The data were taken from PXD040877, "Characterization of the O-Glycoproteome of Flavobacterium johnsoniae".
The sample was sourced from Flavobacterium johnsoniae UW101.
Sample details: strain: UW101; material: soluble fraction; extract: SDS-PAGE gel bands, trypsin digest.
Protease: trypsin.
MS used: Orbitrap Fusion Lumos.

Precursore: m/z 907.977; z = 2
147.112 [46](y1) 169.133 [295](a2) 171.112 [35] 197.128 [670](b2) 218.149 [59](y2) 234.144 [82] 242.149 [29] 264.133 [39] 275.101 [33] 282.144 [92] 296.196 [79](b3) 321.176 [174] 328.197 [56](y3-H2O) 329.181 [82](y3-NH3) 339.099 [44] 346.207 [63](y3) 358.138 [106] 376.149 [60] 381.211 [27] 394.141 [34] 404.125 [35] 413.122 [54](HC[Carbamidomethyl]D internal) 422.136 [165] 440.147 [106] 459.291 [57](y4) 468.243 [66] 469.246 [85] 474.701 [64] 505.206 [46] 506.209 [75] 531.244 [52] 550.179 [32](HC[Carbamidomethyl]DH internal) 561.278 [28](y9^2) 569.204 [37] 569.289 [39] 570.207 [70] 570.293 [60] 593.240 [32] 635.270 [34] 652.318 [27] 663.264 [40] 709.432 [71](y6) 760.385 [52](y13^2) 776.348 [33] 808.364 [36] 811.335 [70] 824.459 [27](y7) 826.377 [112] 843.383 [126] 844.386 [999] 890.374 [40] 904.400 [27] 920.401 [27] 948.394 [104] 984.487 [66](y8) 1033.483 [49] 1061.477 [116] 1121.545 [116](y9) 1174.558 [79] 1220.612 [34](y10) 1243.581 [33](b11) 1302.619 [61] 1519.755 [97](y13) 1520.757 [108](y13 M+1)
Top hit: [Delta:H(2)C(2)]-VAVPTTVHC[Carbamidomethyl]DHLIQAK [fairly confident]
PTMs: an acetaldehyde adduct on the N-terminus and carbamidomethylation on C9
Intensity explained: 37%
Source protein: Aconitate hydratase A (Fjoh_1952, A5FII8)
Organism: Flavobacterium johnsoniae
Observed mass: 1813.939 Da
Residues the ladder does not order: V1-A2, P4-T6